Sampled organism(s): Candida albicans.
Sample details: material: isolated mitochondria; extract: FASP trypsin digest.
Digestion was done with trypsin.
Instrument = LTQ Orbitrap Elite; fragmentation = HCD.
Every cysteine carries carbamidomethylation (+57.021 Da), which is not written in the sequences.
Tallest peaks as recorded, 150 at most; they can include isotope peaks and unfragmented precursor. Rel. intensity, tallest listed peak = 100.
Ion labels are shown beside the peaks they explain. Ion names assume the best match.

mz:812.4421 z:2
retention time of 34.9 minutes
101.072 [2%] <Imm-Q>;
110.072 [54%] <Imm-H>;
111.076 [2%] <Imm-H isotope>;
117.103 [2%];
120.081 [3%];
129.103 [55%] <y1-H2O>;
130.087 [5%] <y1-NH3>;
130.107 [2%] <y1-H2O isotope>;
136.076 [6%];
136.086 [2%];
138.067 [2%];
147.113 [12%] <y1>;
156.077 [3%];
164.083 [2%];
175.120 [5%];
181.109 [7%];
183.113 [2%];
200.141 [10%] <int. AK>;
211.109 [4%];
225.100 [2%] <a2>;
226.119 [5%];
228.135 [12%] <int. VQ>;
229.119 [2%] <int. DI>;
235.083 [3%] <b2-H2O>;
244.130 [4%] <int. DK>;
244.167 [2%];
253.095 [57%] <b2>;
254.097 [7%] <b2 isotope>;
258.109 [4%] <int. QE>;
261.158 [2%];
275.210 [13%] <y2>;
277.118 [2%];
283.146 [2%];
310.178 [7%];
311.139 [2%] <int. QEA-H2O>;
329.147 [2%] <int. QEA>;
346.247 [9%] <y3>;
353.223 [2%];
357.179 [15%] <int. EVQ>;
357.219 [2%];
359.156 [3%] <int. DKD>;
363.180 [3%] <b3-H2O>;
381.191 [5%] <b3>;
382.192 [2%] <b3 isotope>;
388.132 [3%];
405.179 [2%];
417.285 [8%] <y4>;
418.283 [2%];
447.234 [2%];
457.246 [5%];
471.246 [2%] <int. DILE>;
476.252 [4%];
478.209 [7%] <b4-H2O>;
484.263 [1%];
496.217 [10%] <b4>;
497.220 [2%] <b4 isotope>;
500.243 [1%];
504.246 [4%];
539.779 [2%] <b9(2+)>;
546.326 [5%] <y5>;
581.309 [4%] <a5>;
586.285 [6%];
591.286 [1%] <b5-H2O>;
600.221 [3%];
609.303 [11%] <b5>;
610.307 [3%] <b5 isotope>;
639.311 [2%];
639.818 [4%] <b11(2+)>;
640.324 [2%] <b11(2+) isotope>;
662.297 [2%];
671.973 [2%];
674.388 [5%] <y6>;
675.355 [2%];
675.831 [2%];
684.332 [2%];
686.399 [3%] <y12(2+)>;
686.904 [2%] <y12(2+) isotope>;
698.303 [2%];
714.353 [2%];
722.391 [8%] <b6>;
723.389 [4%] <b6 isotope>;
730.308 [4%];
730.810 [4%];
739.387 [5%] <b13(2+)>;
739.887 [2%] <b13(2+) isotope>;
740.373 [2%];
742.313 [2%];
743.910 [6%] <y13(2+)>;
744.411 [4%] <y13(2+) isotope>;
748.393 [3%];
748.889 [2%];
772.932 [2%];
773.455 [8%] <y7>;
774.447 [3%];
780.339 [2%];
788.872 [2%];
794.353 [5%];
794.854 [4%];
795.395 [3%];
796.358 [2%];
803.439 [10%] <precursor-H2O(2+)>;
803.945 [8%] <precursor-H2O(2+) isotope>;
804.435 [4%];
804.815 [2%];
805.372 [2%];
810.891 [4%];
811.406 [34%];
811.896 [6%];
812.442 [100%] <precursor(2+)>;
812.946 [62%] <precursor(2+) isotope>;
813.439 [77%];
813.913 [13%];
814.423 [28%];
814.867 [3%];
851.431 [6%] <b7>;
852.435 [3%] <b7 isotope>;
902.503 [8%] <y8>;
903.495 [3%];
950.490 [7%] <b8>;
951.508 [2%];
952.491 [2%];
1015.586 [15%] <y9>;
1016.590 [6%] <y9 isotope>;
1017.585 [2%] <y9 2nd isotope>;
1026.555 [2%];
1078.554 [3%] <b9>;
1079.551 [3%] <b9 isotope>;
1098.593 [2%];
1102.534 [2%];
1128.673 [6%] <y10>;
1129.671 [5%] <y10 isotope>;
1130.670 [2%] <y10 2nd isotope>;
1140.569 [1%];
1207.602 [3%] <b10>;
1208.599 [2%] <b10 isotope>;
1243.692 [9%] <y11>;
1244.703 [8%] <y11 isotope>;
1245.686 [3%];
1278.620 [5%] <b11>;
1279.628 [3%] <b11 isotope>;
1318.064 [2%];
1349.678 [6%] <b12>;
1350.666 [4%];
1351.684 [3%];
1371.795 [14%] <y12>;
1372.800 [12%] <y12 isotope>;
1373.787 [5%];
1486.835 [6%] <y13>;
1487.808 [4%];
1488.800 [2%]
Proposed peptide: HDKDILEVQEAAKK
Probability correct: 0.99
Not ruled out: none close
PTMs: none
Intensity explained: 67%
Protein match: Small ribosomal subunit protein uS8m (CAALFM_C202270CA, Q5ALN2)
Position in protein: 131-144
Precursor neutral mass: 1622.870 Da
Residues the ladder does not order: none